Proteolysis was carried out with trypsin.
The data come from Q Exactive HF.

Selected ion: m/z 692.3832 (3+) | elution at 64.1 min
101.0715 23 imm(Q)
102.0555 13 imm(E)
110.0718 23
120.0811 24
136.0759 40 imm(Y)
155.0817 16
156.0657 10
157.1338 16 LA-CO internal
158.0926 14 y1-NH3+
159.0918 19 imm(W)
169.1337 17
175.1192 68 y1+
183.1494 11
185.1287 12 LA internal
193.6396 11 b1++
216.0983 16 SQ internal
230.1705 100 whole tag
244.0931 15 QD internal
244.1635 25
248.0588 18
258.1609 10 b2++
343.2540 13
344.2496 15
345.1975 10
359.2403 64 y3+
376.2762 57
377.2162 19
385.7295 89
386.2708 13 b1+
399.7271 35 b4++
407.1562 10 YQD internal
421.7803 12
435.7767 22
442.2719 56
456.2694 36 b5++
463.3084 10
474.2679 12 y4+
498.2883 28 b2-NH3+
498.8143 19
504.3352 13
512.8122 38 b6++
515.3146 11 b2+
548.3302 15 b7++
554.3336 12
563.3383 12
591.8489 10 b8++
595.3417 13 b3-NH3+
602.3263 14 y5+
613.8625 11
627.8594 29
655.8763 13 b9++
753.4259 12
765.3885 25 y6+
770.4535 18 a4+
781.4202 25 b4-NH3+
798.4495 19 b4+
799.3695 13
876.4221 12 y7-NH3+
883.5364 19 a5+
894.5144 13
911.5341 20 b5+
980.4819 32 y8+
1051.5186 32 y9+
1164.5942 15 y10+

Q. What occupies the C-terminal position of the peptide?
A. It is arginine (R).

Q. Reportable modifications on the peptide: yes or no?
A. Yes, the peptide has a TMT 6/10/11-plex tag on the N-terminus.

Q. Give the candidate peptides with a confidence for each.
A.
- [TMT6plex]-REPWLLASQYQDAIR (0.99)

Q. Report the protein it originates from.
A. Neutral alpha-glucosidase AB (Ganab, Q8BHN3), residues 684 to 698.